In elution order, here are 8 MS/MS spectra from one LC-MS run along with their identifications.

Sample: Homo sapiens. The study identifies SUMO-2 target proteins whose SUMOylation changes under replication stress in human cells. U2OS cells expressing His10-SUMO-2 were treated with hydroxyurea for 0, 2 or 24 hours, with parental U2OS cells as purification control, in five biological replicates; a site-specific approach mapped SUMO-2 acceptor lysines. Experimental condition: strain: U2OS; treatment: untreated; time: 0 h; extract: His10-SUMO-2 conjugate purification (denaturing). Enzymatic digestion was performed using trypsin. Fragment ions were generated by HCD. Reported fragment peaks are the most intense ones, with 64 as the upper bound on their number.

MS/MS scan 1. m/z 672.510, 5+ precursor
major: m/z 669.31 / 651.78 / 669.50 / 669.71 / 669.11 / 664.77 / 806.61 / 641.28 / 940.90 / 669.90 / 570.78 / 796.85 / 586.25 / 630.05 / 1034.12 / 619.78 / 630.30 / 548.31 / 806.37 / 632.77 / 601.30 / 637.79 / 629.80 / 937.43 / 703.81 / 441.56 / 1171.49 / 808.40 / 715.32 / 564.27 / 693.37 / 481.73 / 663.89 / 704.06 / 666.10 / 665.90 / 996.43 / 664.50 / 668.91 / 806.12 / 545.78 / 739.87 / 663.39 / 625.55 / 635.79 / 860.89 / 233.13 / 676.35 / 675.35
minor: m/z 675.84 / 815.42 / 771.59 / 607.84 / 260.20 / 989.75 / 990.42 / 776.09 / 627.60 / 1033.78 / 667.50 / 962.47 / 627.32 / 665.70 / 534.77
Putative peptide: HMRIHTGEKPYQC(+57.02)QYC(+57.02)EYRSADSSNLK
Conf.: fairly high, 90%
Assigned peaks: 260.20 y2; 481.73 b8^2; 545.78 b9^2; 548.31 y5; 570.78 y10^2; 627.60 y15^3; 668.91 p-H2O^5; 669.11 p-NH3^5; 669.31 p-NH3^5 isotope; 669.50 p-NH3^5 2nd isotope; 669.71 p-NH3^5 3rd isotope; 675.35 b5; 675.84 b11^2; 715.32 y12^2; 739.87 b12^2; 796.85 y13^2; 815.42 b7-H2O; 860.89 y14^2; 940.90 y15^2; 962.47 b8; 996.43 y16-NH3^2; 1033.78 b25^3; 1034.12 b25^3 isotope

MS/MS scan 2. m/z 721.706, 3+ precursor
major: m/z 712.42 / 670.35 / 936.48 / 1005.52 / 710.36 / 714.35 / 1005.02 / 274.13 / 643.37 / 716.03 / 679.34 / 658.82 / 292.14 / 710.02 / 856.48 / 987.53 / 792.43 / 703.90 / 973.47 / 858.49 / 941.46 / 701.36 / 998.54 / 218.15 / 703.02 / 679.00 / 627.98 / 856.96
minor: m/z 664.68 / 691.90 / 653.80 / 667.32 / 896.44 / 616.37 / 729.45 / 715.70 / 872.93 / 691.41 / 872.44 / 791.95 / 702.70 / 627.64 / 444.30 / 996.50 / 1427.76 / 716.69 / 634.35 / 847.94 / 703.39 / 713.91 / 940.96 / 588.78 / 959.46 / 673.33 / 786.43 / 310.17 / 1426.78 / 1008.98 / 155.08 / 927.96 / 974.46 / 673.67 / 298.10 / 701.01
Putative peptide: GPHC(+57.02)ERPLTQEELLREAK
Conf.: high, 99%
Protein: Vacuolar protein sorting-associated protein 72 homolog (VPS72, Q15906)
Assigned peaks: 155.08 b2; 218.15 y2; 274.13 b3-H2O; 292.14 b3; 588.78 b10^2; 616.37 y5; 670.35 y16^3; 702.70 y17^3; 713.91 y12^2; 715.70 p-H2O^3; 716.03 p-NH3^3; 729.45 y6; 791.95 y13^2; 847.94 y14-NH3^2; 856.48 y14^2; 858.49 y7; 927.96 y15-NH3^2; 936.48 y15^2; 973.47 b16^2; 996.50 y16-NH3^2; 1005.02 y16^2; 1005.52 y16^2 isotope; 1426.78 y12

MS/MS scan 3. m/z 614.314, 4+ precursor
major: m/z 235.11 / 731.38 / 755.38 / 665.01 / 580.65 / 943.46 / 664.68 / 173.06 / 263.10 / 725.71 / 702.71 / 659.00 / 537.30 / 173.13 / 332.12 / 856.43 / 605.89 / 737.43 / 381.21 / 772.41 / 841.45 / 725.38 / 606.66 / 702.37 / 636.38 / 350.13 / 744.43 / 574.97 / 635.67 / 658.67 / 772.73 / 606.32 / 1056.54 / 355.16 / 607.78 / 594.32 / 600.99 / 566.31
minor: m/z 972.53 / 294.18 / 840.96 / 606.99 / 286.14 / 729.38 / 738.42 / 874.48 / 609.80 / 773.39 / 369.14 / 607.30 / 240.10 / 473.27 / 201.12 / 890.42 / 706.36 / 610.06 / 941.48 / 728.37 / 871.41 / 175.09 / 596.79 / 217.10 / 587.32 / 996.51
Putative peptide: DFSLSSHHQRGQSLHTVGVSFK
Conf.: high, 99%
Protein: Zinc finger protein 445 (ZNF445, P59923)
Assigned peaks: 173.13 SL-CO internal; 201.12 SL internal; 235.11 a2; 263.10 b2; 294.18 y2; 332.12 b3-H2O; 350.13 b3; 381.21 y3; 537.30 y5; 606.66 y16^3; 609.80 p-H2O^4; 610.06 p-NH3^4; 635.67 y17^3; 636.38 y6; 664.68 y18^3; 665.01 y18^3 isotope; 702.37 y19^3; 702.71 y19^3 isotope; 731.38 y20^3; 737.43 y7; 772.41 y14^2; 840.96 y15^2; 874.48 y8; 996.51 y18^2

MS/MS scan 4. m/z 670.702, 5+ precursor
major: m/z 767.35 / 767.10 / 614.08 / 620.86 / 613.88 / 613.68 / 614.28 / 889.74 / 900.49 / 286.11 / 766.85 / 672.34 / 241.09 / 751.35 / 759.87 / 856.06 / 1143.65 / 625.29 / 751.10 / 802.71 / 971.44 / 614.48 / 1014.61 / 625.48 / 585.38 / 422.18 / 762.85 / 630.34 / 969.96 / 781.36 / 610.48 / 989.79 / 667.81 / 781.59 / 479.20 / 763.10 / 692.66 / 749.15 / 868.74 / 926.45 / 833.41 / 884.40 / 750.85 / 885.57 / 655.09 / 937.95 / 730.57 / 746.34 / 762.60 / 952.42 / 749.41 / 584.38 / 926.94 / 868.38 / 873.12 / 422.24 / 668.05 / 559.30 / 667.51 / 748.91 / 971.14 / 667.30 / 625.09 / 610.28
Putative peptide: GGGGGPGGWTC(+57.02)GLC(+57.02)HSWFPERDEYVAHM(+15.99)KK
Conf.: fairly high, 90%
Protein: Zinc finger protein 687 (ZNF687, Q8N1G0)
Assigned peaks: 286.11 b5; 422.18 b7-H2O; 422.24 y3; 479.20 b8-H2O; 559.30 y4; 630.34 y5; 667.30 p-NH3^5; 692.66 y16^3; 759.87 y12^2; 802.71 y19^3; 833.41 y13^2; 856.06 y20^3; 889.74 y21^3; 926.45 y14^2; 969.96 y15^2; 989.79 y24^3

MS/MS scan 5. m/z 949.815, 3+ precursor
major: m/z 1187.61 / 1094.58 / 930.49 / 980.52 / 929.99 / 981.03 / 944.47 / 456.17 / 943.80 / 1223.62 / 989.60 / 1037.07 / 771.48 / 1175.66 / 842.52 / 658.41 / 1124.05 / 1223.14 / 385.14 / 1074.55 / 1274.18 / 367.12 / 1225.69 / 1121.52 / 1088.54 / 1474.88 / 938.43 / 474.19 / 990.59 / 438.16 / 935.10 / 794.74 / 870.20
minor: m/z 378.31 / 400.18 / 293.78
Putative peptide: EGDTAWDLTPERSDVWFALQLNRK
Conf.: fairly high, 90%
Protein: Histone-lysine N-methyltransferase EHMT2 (EHMT2, Q96KQ7)
Assigned peaks: 385.14 b4-H2O; 456.17 b5-H2O; 474.19 b5; 658.41 y5; 771.48 y6; 842.52 y7; 929.99 y15^2; 930.49 y15^2 isotope; 943.80 p-H2O^3; 980.52 y16^2; 989.60 y8; 1037.07 y17^2; 1094.58 y18^2; 1175.66 y9; 1187.61 y19^2; 1223.14 y20^2

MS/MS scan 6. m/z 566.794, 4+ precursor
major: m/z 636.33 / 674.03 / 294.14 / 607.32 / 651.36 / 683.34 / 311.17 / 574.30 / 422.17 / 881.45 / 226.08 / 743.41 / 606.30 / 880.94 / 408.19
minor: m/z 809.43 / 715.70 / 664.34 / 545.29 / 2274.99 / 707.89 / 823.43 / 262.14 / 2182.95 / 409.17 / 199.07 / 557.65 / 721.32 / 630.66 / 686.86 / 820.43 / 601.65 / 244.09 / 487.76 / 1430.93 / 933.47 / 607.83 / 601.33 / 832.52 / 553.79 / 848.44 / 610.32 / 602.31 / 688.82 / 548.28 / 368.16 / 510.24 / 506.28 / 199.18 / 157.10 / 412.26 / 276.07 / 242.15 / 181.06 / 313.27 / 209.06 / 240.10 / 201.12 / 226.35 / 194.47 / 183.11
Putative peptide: ENISVRQAFERLVDAIC(+57.02)DK selected as M+1
Conf.: fairly high, 90%
Protein: Ras-related protein Rab-3B (RAB3B, P20337)
Assigned peaks: 183.11 IS-H2O internal; 201.12 IS internal; 226.08 b2-H2O; 244.09 b2; 262.14 y2; 276.07 C(+57.02)D internal; 422.17 y3; 545.29 y9^2; 574.30 y14^3; 606.30 y5; 607.32 y15^3; 636.33 y16^3; 674.03 y17^3; 683.34 y11^2; 721.32 y6; 809.43 b7-H2O; 820.43 b14-H2O^2; 881.45 b8-NH3; 933.47 y8

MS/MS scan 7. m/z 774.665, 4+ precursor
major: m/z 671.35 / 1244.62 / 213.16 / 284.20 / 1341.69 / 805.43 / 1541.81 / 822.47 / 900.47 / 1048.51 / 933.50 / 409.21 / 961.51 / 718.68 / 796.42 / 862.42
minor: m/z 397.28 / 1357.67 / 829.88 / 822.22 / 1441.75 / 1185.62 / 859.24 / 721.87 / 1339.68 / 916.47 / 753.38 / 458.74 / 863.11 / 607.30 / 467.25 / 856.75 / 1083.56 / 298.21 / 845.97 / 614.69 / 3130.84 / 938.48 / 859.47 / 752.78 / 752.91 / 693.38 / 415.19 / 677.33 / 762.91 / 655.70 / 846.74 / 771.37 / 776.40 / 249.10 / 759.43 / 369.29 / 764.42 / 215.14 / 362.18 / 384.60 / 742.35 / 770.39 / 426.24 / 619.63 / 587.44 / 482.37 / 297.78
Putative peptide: LVALLNTLDRWIDETPPVDQPSRFGNK selected as M+1
Conf.: fairly high, 90%
Protein: Serine/threonine-protein phosphatase 2A activator (PTPA, Q15257)
Assigned peaks: 213.16 b2; 215.14 TL internal; 284.20 b3; 298.21 ALL internal; 369.29 a4; 397.28 b4; 409.21 PPVD internal; 458.74 y8-NH3^2; 467.25 y8^2; 671.35 y12^2; 721.87 y13^2; 805.43 y7; 862.42 y22^3; 916.47 y8-NH3; 933.50 y8; 961.51 y25^3; 1048.51 y9; 1185.62 y20^2; 1244.62 y11; 1341.69 y12; 1441.75 y25^2

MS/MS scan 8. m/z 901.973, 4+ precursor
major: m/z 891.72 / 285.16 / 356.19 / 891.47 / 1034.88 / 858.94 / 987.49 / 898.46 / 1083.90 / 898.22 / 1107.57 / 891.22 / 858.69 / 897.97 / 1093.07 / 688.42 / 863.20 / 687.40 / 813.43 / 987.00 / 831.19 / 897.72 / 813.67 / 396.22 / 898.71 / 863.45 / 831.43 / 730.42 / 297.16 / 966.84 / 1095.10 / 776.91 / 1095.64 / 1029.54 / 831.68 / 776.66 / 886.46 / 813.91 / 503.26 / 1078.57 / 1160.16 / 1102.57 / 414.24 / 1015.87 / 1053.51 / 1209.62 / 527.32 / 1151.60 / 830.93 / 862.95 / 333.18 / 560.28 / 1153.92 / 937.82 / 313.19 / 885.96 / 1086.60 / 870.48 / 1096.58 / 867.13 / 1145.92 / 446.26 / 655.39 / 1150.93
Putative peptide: (+43.01)-LQAFGFC(+57.02)EYKEPESTLRALRLLHDLQIGEK
Conf.: fairly high, 90%
Protein: RNA-binding protein 25 (RBM25, P49756)
Assigned peaks: 285.16 b2; 333.18 y3; 356.19 b3; 446.26 y4; 503.26 b4; 560.28 b5; 687.40 y6; 730.42 y19^3; 830.93 y28^4; 831.19 y28^4 isotope; 862.95 y29^4; 863.20 y29^4 isotope; 863.45 y29^4 2nd isotope; 870.48 y22^3; 897.72 p-NH3^4; 897.97 p-NH3^4 isotope; 898.22 p-NH3^4 2nd isotope; 966.84 y24^3; 1015.87 y25^3; 1034.88 y26^3; 1083.90 y27^3; 1086.60 y19-NH3^2; 1107.57 y28^3